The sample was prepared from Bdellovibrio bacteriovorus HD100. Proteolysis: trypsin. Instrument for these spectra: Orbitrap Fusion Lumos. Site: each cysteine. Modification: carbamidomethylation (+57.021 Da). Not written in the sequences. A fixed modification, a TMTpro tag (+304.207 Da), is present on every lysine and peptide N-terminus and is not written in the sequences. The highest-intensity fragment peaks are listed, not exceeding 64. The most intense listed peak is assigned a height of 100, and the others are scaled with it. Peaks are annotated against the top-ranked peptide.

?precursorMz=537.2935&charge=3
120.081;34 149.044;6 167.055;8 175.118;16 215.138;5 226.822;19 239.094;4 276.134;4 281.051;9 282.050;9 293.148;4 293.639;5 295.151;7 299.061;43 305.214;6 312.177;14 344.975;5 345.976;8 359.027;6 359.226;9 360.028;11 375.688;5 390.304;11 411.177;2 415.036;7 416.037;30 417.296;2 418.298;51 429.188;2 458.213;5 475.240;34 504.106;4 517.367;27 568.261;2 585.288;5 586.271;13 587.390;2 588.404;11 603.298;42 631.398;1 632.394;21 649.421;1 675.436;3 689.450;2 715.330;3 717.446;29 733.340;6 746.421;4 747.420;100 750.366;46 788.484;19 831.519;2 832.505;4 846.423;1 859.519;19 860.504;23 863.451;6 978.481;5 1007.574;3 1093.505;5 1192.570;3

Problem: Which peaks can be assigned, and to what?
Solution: immonium F (120.081) | y1 (175.118) | internal FQ (276.134) | y4-NH3²⁺ (293.639) | y2-NH3 (295.151) | whole tag (305.214) | y2 (312.177) | y5²⁺ (375.688) | a1 (390.304) | b1 (418.298) | internal QYH (429.188) | y3-NH3 (458.213) | y3 (475.240) | b2 (517.367) | y4-H2O (585.288) | y4-NH3 (586.271) | y4 (603.298) | b3 (632.394) | y5-NH3 (733.340) | b4 (747.420) | y5 (750.366) | a5 (832.505) | y6-NH3 (846.423) | b5 (860.504) | y6 (863.451) | y7 (978.481) | b6 (1007.574) | y8 (1093.505) | y9 (1192.570)

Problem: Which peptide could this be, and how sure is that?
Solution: IVDDLFQYHR, confident, 99%